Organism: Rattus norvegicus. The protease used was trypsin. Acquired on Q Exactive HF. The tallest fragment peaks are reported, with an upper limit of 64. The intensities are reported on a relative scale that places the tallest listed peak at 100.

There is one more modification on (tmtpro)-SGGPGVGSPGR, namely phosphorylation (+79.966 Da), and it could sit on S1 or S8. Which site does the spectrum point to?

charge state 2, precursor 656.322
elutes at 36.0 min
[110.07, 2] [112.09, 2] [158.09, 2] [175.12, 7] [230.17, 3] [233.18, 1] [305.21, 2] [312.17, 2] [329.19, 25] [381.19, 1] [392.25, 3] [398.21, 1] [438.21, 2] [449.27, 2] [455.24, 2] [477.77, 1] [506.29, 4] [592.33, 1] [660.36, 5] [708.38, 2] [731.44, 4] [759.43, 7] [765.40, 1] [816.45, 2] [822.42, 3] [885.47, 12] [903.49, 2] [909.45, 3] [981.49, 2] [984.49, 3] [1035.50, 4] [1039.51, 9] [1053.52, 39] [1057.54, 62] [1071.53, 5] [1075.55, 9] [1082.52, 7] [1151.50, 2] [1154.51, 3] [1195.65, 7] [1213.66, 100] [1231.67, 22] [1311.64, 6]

Evidence: b(3) at 506.29, b(5) at 660.36 and b(6) at 759.43. Fits S8. Does not fit S1. Result: site S8, (tmtpro)-SGGPGVGS(ph)PGR.

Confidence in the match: almost certain, 99%
Fragment matches: 175.12 is y(1) +R, 329.19 is y(3) +PG, 392.25 is b(1) +(tmtpro)-S, 449.27 is b(2) +G, 506.29 is b(3) +G, 660.36 is b(5) +PG, 759.43 is b(6) +V, 816.45 is b(7) +G, 158.09 is y(1)-NH3, 312.17 is y(3)-NH3, 398.21 is y(4)-H3PO4, 455.24 is y(5)-H3PO4, 708.38 is y(8)-H3PO4, 765.40 is y(9)-H3PO4, 822.42 is y(10)-H3PO4, 885.47 is b(8)-H3PO4, 731.44 is a(6), 1311.64 is precursor, 112.09 is imm. R-NH3, 305.21 is whole tag